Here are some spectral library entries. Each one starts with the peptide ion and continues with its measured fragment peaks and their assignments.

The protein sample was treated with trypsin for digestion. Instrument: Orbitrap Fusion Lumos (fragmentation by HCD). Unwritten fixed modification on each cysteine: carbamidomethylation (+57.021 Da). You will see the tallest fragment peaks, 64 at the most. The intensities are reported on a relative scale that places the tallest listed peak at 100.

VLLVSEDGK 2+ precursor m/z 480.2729
(110.071;100), (120.080;40),
(129.102;48) (y1-H2O), (130.086;21) (y1-NH3),
(136.075;18), (138.066;5),
(143.118;6), (147.112;50) (y1),
(173.128;17), (175.118;15),
(178.266;55), (181.108;6),
(185.164;51) (a2), (197.128;5),
(201.122;8), (204.134;7) (y2),
(213.159;34) (b2), (214.100;8),
(215.138;5), (227.175;5),
(232.075;9), (242.095;6),
(249.160;6), (253.093;58),
(254.149;5), (270.125;5),
(274.187;21), (276.169;12),
(280.499;5), (287.149;7),
(294.181;52), (300.154;8),
(348.166;13), (366.177;34),
(403.189;6), (405.715;6),
(410.213;5), (423.262;8),
(432.258;6), (470.749;10),
(506.758;6), (531.326;6),
(535.235;33) (y5), (536.284;13),
(593.327;17), (601.364;6),
(610.490;5), (614.324;27),
(616.340;7), (634.303;29) (y6),
(636.383;6), (637.330;6),
(651.517;5), (664.737;5),
(665.324;35), (706.413;24),
(716.378;5), (717.389;6),
(746.419;6), (747.386;57) (y7),
(759.396;7), (812.393;6),
(821.438;39), (860.470;13) (y8)
Estimated confidence: 99%